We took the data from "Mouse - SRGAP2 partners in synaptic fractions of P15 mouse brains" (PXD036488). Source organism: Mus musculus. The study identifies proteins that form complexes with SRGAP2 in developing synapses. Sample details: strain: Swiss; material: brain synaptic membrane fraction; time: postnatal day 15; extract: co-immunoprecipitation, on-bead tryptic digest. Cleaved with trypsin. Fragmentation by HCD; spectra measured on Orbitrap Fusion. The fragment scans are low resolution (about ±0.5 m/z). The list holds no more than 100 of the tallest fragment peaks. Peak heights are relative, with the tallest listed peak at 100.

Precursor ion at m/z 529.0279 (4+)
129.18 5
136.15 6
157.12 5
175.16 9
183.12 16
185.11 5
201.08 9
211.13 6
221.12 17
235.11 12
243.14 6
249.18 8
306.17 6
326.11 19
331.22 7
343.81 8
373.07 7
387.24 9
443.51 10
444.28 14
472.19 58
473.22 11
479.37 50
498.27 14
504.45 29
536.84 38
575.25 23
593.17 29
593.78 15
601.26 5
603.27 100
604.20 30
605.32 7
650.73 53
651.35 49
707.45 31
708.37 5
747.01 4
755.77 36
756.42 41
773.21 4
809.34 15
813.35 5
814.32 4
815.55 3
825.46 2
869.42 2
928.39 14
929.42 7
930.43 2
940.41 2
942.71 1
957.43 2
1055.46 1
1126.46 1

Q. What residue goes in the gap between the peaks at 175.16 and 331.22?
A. Difference 156.06, in line with arginine (R) (residue mass 156.10).

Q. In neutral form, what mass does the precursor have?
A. It comes to 2112.082 Da, via (m/z − 1.00728) × 4.

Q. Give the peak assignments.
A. 129.18 a1 | 157.12 y1-H2O | 175.16 y1 | 201.08 b3²⁺ | 331.22 y2 | 343.81 y5²⁺ | 373.07 a3 | 387.24 y6²⁺ | 472.19 b4 | 473.22 b4+i | 479.37 y8²⁺ | 504.45 y13³⁺ | 536.84 y9²⁺ | 575.25 a5 | 593.17 y10²⁺ | 603.27 b5 | 604.20 b5+i | 650.73 y11²⁺ | 707.45 y12²⁺ | 747.01 y13-H2O²⁺ | 755.77 y13²⁺ | 773.21 y6 | 813.35 b7 | 928.39 b8 | 929.42 b8+i | 957.43 y8

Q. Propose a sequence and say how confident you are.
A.
* RMLAMPLDLDALSPEERR (99%)

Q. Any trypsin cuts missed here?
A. Total missed: 2 (after R1 and R17).

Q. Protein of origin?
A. Large ribosomal subunit protein mL55 (Mrpl55, Q9CZ83), residues 72 to 89.